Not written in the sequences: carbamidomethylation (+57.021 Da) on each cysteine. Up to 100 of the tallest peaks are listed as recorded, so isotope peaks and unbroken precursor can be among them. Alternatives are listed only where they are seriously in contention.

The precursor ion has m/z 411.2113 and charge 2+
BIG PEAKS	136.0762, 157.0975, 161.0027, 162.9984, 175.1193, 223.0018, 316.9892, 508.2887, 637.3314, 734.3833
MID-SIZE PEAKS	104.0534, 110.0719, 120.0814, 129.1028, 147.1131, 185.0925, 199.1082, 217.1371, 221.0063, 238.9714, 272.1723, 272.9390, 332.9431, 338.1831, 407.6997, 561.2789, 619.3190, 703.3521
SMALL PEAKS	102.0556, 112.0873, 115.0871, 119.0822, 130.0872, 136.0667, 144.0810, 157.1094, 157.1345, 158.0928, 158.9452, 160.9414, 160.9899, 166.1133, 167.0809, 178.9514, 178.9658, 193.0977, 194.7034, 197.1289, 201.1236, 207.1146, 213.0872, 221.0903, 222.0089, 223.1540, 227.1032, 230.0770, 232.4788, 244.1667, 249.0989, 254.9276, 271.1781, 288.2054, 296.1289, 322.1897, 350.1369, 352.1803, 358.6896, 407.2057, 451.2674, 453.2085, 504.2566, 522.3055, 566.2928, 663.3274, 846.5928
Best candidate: SPEGYLR
How sure: 0.99
Modified residues: none | Bond coverage: 6 of 6 | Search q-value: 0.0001 | Protein's organism: Homo sapiens | Precursor neutral mass: 820.408 Da
Assignments:
637.3314: y5
136.0762: Imm-Y
508.2887: y4
175.1193: y1
734.3833: y6
157.0975: a2
185.0925: b2
619.3190: y5-H2O
158.0928: y1-NH3
102.0556: Imm-E
271.1781: y2-NH3
112.0873: Imm-R-NH3
288.2054: y2
358.6896: y6-H2O²⁺
350.1369: internal-EGY
157.1094: y1-H2O
167.0809: b2-H2O
451.2674: y3

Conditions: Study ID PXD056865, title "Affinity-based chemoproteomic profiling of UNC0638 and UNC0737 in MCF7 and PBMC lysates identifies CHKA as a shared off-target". Species: Homo sapiens. The sample: strain: MCF7; material: whole cell lysate; extract: affinity pull-down on immobilised UNC0965 (biotinylated UNC0638). The protease here was trypsin. The data come from Q Exactive. The peak lists were processed by MaxQuant, which moves fragments of known charge to their 1+ m/z.